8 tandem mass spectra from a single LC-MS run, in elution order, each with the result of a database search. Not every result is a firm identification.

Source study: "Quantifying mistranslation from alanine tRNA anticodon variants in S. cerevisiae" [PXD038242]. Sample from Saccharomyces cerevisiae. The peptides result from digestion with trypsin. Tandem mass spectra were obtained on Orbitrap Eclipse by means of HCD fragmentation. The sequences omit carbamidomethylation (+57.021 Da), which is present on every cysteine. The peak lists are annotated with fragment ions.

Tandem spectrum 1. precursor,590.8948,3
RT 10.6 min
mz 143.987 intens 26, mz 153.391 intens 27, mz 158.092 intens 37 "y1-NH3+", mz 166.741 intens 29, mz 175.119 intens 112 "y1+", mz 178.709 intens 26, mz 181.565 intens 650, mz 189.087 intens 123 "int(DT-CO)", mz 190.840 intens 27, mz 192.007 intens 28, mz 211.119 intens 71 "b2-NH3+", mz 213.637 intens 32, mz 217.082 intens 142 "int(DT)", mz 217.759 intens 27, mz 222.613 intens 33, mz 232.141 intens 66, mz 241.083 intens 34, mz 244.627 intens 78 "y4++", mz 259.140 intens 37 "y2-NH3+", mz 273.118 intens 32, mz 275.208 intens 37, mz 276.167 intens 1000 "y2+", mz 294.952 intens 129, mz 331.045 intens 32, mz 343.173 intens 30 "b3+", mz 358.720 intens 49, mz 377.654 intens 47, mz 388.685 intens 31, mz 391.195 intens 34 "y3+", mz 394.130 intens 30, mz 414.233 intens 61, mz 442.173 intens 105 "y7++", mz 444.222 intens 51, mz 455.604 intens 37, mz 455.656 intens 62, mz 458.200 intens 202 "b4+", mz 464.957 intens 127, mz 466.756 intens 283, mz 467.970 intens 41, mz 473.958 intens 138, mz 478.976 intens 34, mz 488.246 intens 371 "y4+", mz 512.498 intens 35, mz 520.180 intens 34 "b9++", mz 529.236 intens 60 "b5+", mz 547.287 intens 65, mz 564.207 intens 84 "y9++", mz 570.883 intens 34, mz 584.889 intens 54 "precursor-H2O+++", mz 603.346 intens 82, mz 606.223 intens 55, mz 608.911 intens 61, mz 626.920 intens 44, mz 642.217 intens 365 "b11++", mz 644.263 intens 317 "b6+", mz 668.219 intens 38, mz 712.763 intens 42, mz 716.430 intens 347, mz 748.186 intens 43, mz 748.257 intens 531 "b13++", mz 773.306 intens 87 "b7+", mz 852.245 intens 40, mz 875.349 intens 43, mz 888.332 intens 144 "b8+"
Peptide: ARDDADEDEEDPDTR with a sodium ion in place of a proton (+21.982 Da) (unlocalised)
Confidence: fairly high
Runners-up: none found
Protein match: V-type proton ATPase subunit B (VMA2, P16140) | Precursor neutral mass: 1769.663 Da

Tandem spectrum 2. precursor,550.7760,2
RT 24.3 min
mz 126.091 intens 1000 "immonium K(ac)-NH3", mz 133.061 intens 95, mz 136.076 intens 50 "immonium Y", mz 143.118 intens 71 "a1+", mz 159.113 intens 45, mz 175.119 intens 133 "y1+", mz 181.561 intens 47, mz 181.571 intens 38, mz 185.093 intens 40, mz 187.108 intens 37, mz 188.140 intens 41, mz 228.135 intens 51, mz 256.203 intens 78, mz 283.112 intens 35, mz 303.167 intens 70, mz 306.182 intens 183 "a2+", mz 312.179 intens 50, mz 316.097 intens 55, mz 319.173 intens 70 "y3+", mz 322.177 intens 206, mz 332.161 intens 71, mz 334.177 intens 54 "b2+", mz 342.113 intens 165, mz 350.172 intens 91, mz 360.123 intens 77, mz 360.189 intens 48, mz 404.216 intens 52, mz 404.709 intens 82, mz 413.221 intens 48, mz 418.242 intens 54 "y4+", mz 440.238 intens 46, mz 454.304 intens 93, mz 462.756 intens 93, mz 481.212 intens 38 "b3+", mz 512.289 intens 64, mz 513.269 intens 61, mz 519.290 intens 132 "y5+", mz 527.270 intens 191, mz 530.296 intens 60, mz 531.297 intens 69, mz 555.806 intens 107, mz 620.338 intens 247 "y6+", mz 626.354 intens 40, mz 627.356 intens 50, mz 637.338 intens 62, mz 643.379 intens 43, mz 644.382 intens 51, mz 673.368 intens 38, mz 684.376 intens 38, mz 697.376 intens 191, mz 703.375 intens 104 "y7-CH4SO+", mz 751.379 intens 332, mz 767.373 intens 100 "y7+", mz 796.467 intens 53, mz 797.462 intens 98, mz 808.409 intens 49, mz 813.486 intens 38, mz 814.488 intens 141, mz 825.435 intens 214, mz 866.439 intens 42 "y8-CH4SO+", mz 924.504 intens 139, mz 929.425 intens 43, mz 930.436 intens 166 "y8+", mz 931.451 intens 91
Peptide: K(+42.01)YM(+15.99)TTVSGR
Confidence: high
Runners-up: none found
Modified residues: acetylation on K1 and oxidation on M3 | Bonds covered: 7 of 8 | Protein match: Large ribosomal subunit protein uL16 (RPL10, P41805) | Precursor neutral mass: 1099.537 Da | Specificity: one end was not made by the enzyme

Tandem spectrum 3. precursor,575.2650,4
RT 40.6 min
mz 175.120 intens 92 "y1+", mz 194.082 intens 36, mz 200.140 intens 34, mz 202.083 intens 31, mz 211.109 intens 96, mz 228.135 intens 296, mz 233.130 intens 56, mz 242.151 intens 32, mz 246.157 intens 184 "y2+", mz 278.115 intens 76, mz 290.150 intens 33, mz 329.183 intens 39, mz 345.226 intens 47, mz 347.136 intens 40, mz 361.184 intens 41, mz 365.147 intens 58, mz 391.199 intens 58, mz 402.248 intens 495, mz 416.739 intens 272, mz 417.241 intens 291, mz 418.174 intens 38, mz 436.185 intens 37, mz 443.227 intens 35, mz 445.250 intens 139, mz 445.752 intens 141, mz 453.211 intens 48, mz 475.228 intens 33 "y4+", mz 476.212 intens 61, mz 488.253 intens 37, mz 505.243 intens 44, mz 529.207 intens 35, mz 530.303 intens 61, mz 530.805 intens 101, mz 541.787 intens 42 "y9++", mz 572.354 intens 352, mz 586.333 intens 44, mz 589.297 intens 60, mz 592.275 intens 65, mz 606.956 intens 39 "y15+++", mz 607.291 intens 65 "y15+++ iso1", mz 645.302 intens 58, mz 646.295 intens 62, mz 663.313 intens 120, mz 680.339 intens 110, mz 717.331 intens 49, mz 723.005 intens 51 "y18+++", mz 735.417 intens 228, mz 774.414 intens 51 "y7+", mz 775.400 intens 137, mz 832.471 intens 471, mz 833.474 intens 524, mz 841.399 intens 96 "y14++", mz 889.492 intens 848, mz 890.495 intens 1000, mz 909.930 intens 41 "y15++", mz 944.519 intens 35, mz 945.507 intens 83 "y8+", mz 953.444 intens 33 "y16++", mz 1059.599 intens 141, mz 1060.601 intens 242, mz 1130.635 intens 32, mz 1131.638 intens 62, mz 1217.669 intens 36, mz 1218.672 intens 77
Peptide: MNFSHGSYEYHK(+43.01)SVIDNAR
Confidence: low
Runners-up: none found
Precursor neutral mass: 2297.031 Da

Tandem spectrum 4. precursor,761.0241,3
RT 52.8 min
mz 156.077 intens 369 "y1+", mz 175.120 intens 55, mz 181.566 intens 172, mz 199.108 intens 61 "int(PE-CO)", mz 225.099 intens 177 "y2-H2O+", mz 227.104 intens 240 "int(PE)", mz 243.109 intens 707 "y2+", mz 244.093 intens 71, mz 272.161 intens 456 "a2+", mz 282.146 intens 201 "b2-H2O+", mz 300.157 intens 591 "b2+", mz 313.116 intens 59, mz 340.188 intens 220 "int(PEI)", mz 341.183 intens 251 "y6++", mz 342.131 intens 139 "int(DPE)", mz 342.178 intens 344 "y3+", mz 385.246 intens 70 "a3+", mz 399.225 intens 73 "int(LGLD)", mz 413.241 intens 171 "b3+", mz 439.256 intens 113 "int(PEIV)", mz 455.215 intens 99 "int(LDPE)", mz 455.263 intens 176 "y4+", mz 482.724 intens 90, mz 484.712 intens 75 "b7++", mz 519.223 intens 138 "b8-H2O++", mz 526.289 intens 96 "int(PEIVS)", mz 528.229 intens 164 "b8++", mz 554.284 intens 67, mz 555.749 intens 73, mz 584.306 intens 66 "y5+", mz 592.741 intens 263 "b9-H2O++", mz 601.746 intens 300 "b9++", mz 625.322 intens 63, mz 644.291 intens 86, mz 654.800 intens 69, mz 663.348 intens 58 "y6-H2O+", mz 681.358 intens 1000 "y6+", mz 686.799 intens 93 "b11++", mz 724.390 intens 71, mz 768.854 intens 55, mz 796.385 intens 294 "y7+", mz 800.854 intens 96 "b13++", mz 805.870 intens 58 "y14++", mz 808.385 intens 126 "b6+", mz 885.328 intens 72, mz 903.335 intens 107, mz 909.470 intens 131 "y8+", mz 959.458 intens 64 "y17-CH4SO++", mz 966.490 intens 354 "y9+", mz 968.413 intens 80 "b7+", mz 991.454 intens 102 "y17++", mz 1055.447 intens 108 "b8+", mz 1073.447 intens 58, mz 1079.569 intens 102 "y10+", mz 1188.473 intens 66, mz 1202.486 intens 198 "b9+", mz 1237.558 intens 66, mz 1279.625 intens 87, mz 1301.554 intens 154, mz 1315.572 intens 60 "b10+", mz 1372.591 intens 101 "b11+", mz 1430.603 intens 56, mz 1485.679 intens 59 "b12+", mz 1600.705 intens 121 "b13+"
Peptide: K(+42.01)EIEEHCSM(+15.99)LGLDPEIVSH
Confidence: fairly high
Runners-up: none found
Modified residues: acetylation on K1 and oxidation on M9 | Bonds covered: 16 of 18 | Protein match: Elongation factor 3A (YEF3, P16521) | Precursor neutral mass: 2280.050 Da | Specificity: one end was not made by the enzyme

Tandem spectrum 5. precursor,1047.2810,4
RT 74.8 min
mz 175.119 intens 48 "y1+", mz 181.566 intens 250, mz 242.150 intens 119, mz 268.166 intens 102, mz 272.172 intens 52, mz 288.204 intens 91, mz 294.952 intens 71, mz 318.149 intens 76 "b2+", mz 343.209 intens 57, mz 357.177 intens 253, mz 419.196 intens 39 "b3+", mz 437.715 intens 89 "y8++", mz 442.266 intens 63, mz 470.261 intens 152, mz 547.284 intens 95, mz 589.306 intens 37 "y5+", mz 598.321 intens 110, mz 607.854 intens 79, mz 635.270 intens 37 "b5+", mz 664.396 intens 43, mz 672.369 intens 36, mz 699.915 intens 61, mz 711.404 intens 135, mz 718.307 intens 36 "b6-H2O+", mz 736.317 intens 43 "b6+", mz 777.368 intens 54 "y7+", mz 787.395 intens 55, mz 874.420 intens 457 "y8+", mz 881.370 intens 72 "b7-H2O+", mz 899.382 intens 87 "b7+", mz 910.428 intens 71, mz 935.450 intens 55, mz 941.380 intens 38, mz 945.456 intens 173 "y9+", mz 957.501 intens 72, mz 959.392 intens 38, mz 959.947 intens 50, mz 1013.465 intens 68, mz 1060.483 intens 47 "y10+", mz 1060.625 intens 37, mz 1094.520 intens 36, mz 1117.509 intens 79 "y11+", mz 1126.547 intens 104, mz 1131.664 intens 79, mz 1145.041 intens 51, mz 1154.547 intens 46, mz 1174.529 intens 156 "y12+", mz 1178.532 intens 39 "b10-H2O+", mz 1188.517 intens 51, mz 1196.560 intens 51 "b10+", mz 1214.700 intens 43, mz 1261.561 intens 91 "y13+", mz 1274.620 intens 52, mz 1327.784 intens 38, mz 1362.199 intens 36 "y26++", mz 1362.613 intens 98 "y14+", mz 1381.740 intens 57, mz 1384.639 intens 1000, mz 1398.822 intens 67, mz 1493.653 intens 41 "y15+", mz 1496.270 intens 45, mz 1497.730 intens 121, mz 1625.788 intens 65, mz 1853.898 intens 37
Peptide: M(+15.99)K(+42.01)TTDTYPSLPK(+42.01)PLNRPQK(+42.01)AIAVMTSGGDAPGMNSNVR
Confidence: low
Runners-up: none found
Precursor neutral mass: 4185.095 Da

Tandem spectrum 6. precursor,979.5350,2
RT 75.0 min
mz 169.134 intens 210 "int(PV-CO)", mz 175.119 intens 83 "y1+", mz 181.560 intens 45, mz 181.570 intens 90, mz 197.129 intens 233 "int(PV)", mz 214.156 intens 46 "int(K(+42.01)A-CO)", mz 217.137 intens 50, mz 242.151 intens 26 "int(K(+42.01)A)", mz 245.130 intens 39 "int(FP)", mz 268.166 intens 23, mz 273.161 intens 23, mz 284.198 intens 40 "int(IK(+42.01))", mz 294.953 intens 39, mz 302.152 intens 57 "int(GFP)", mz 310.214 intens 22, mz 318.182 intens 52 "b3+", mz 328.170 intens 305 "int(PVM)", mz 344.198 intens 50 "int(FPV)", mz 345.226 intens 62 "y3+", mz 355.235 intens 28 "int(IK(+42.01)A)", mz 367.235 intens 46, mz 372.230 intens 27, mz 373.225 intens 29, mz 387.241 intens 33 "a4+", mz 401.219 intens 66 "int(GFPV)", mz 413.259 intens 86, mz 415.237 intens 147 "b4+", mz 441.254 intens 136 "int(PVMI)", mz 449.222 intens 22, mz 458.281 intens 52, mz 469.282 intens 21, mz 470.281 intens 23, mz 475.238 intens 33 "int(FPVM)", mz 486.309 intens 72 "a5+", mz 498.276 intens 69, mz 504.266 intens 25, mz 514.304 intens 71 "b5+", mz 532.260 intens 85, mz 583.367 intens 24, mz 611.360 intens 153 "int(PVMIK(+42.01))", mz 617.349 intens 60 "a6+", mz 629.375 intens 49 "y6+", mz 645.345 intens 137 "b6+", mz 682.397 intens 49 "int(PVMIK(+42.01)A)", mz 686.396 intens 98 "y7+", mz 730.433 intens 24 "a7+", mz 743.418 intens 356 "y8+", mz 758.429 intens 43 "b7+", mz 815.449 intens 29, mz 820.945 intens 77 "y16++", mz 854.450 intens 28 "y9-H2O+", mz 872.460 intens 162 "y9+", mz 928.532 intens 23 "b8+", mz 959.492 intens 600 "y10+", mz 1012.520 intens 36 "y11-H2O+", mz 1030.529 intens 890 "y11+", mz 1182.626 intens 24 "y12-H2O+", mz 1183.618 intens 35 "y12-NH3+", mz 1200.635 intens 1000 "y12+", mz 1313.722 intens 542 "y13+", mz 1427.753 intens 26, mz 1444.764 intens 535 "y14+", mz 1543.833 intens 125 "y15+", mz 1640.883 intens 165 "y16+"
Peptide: IGFPVMIK(+42.01)ASEGGGGK(+42.01)GIR
Confidence: fairly high
Runners-up: none found
Modified residues: acetylation on K8 and acetylation on K16 | Bonds covered: 13 of 18 | Precursor neutral mass: 1957.055 Da

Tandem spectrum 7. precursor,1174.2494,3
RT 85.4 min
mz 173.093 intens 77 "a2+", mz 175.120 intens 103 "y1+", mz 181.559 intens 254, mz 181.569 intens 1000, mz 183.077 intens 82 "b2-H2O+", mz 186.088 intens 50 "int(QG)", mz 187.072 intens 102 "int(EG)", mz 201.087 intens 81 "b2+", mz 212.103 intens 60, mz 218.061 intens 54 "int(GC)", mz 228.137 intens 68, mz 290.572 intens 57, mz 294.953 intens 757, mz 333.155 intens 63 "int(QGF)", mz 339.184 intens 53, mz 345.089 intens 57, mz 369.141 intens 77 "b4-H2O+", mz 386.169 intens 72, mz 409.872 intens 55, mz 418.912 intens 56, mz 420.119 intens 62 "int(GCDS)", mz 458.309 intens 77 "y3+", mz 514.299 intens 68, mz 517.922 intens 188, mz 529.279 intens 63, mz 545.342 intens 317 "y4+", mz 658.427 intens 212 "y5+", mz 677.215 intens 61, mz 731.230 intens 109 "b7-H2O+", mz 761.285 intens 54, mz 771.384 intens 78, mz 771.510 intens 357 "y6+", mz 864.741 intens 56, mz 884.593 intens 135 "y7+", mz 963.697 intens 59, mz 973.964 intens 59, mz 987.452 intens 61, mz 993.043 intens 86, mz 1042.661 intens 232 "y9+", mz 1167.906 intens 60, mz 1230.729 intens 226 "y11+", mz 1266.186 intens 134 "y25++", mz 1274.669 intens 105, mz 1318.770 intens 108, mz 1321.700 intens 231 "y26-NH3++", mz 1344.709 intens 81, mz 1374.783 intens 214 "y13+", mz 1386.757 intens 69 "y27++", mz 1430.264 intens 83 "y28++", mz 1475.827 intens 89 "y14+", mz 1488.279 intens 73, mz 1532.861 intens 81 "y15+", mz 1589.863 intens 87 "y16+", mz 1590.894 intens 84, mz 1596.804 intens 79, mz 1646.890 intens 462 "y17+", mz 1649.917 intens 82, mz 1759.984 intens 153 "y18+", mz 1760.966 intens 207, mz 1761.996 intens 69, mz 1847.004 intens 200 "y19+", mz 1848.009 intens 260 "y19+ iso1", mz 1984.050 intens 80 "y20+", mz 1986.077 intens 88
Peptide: EAEGCDSLQGFQ(+0.98)ITHSLGGGTGSGMGTLLISK(+42.01)IR
Confidence: low
Runners-up: EAEGCDSLQGFQITHSLGGGTGSGMGTLLISK(+42.01)IR with an M+1 precursor (very low); EAEGCDSLQ(+0.98)GFQITHSLGGGTGSGMGTLLISK(+42.01)IR (very low)
Deamidation and a 13C precursor both add about 1 Da.
Protein match: Tubulin beta chain (TUB2, P02557) | Precursor neutral mass: 3519.726 Da

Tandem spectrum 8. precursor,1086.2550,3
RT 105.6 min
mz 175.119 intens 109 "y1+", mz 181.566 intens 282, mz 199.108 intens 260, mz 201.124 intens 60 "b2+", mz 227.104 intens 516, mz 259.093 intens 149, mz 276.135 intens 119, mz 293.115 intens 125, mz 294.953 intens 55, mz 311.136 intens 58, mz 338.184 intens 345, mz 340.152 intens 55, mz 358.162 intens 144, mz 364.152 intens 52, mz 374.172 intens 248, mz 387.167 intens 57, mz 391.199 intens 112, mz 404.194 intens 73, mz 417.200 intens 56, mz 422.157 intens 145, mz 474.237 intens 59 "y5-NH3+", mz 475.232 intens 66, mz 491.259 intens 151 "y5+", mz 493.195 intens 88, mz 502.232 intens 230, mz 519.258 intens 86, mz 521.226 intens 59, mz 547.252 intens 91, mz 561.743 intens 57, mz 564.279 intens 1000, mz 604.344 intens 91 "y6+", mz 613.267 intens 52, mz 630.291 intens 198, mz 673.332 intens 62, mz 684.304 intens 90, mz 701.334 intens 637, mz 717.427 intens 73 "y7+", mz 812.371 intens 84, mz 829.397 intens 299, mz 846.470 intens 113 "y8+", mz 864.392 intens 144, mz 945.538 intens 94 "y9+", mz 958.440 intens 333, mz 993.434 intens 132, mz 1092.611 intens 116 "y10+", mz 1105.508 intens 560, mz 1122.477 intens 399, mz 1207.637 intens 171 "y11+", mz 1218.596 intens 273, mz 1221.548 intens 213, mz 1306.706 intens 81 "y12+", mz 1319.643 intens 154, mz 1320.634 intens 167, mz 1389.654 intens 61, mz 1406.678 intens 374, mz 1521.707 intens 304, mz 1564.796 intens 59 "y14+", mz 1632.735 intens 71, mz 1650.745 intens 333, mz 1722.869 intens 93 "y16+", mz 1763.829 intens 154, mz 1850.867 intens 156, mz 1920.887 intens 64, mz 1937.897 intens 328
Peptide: VTEPVTK(+42.01)ALAQAK(+42.01)LSAEEVDFVEIIGGTTR
Confidence: very low
Runners-up: none found
Precursor neutral mass: 3255.743 Da